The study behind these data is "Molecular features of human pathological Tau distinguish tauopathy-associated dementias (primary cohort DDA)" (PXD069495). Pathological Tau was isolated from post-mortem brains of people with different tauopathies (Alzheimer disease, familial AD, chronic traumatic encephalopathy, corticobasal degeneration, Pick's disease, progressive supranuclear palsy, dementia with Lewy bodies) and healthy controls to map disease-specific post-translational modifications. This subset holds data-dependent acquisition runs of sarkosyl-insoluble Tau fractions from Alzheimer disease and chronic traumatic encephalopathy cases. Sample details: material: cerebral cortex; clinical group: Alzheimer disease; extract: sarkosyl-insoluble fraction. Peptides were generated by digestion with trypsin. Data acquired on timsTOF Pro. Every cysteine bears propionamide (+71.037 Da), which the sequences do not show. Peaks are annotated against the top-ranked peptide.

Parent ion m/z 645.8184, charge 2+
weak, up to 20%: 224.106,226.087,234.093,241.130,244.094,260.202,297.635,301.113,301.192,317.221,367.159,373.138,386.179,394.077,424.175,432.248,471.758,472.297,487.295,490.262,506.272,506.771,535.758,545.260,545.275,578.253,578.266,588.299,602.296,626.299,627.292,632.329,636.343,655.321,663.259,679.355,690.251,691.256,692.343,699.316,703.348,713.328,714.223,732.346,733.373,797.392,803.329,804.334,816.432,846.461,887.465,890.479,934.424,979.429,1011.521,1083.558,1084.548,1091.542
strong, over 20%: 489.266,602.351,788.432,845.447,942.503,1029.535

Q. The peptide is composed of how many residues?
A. 12 residues.

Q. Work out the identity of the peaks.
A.
317.221,y3
432.248,y4
489.266,y5
602.351,y6
788.432,y7
845.447,y8
942.503,y9
471.758,y9(2+)
1029.535,y10
602.296,y11(2+)
1011.521,y10-18
506.272,y10-18(2+)
234.093,a2
506.771,y10-18(2+) isotope

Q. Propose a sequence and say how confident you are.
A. SCSPGWIGDGIK
Match probability: 0.99

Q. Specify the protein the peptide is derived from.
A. Fibrillin-1 (FBN1, P35555), residues 1349 to 1360.

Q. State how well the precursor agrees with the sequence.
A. Calculated m/z: 645.8110; error: +11.5 ppm.